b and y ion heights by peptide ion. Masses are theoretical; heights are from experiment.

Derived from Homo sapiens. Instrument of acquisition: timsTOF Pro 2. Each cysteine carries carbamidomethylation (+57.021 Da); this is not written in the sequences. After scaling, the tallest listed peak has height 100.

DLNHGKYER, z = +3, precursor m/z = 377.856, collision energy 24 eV
picco 269.124 int. 49 (b5²⁺)
picco 304.162 int. 41 (y2)
picco 395.204 int. 76 (y6²⁺)
picco 452.225 int. 56 (y7²⁺)
picco 467.225 int. 69 (y3)
picco 479.225 int. 62 (b8²⁺)
picco 508.767 int. 53 (y8²⁺)
picco 595.320 int. 27 (y4)
picco 652.341 int. 100 (y5)
picco 665.337 int. 18 (b6)
picco 789.400 int. 12 (y6)

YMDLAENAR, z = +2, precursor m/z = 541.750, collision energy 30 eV
picco 360.199 int. 65 (y3)
picco 410.138 int. 60 (b3)
picco 489.242 int. 59 (y4)
picco 560.279 int. 11 (y5)
picco 673.363 int. 27 (y6)
picco 788.390 int. 100 (y7)
picco 919.430 int. 38 (y8)

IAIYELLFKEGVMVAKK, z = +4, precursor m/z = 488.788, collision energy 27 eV
picco 338.215 int. 90 (y6²⁺)
picco 568.828 int. 75 (y10²⁺)
picco 576.354 int. 84 (y5)
picco 625.370 int. 97 (y11²⁺)
picco 675.422 int. 17 (y6)
picco 681.913 int. 94 (y12²⁺)
picco 732.444 int. 13 (y7)
picco 827.965 int. 100 (y14²⁺)
picco 861.486 int. 77 (y8)
picco 989.581 int. 77 (y9)
picco 1136.650 int. 62 (y10)

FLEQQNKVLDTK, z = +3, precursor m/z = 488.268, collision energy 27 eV
picco 248.160 int. 49 (y2)
picco 261.160 int. 36 (b2)
picco 352.221 int. 47 (y6²⁺)
picco 363.187 int. 55 (y3)
picco 409.243 int. 40 (y7²⁺)
picco 476.271 int. 55 (y4)
picco 518.261 int. 19 (b4)
picco 537.301 int. 97 (y9²⁺)
picco 575.340 int. 100 (y5)
picco 601.822 int. 99 (y10²⁺)
picco 646.320 int. 45 (b5)
picco 658.364 int. 80 (y11²⁺)
picco 658.846 int. 59 (b11²⁺)
picco 703.435 int. 85 (y6)
picco 760.362 int. 37 (b6)
picco 817.478 int. 57 (y7)
picco 888.457 int. 25 (b7)
picco 945.536 int. 65 (y8)
picco 987.526 int. 24 (b8)
picco 1073.595 int. 21 (y9)
picco 1202.638 int. 15 (y10)

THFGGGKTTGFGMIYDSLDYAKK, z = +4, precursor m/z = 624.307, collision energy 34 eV
picco 346.245 int. 50 (y3)
picco 386.182 int. 100 (b3)
picco 412.729 int. 51 (y7²⁺)
picco 443.204 int. 17 (b4)
picco 472.733 int. 49 (b10²⁺)
picco 500.225 int. 48 (b5)
picco 509.308 int. 69 (y4)
picco 546.267 int. 55 (b11²⁺)
picco 551.774 int. 75 (y9²⁺)
picco 574.778 int. 87 (b12²⁺)
picco 624.335 int. 24 (y5)
picco 640.298 int. 42 (b13²⁺)
picco 685.342 int. 44 (b7)
picco 696.840 int. 32 (b14²⁺)
picco 737.419 int. 43 (y6)
picco 786.389 int. 22 (b8)
picco 804.392 int. 14 (y14²⁺)
picco 824.451 int. 31 (y7)
picco 887.437 int. 31 (b9)
picco 939.478 int. 33 (y8)
picco 944.458 int. 31 (b10)
picco 993.457 int. 29 (b19²⁺)
picco 1102.542 int. 22 (y9)
picco 1148.548 int. 25 (b12)
picco 1215.626 int. 45 (y10)
picco 1279.589 int. 18 (b13)

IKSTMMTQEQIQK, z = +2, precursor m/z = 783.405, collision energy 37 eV
picco 242.186 int. 87 (b2)
picco 275.171 int. 74 (y2)
picco 329.218 int. 64 (b3)
picco 388.255 int. 61 (y3)
picco 430.266 int. 49 (b4)
picco 516.314 int. 86 (y4)
picco 561.307 int. 27 (b5)
picco 645.357 int. 80 (y5)
picco 692.347 int. 52 (b6)
picco 773.415 int. 92 (y6)
picco 793.395 int. 49 (b7)
picco 874.463 int. 95 (y7)
picco 1005.503 int. 46 (y8)
picco 1050.496 int. 100 (b9)
picco 1136.544 int. 23 (y9)
picco 1178.554 int. 54 (b10)
picco 1237.592 int. 11 (y10)
picco 1291.638 int. 35 (b11)
picco 1324.624 int. 38 (y11)
picco 1419.697 int. 63 (b12)

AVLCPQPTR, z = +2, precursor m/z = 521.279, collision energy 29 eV
picco 373.219 int. 35 (y3)
picco 501.278 int. 31 (y4)
picco 541.280 int. 20 (b5)
picco 598.331 int. 74 (y5)
picco 669.339 int. 14 (b6)
picco 758.361 int. 100 (y6)
picco 871.445 int. 81 (y7)

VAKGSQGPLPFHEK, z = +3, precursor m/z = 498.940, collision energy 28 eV
picco 413.214 int. 29 (y3)
picco 443.261 int. 19 (b5)
picco 560.283 int. 32 (y4)
picco 571.320 int. 33 (b6)
picco 610.333 int. 18 (b12²⁺)
picco 628.341 int. 19 (b7)
picco 657.336 int. 100 (y5)
picco 662.854 int. 12 (y12²⁺)
picco 698.373 int. 36 (y13²⁺)
picco 770.420 int. 30 (y6)
picco 838.478 int. 19 (b9)
picco 867.472 int. 22 (y7)
picco 924.494 int. 17 (y8)
picco 1052.552 int. 4 (y9)
picco 1196.606 int. 18 (y11)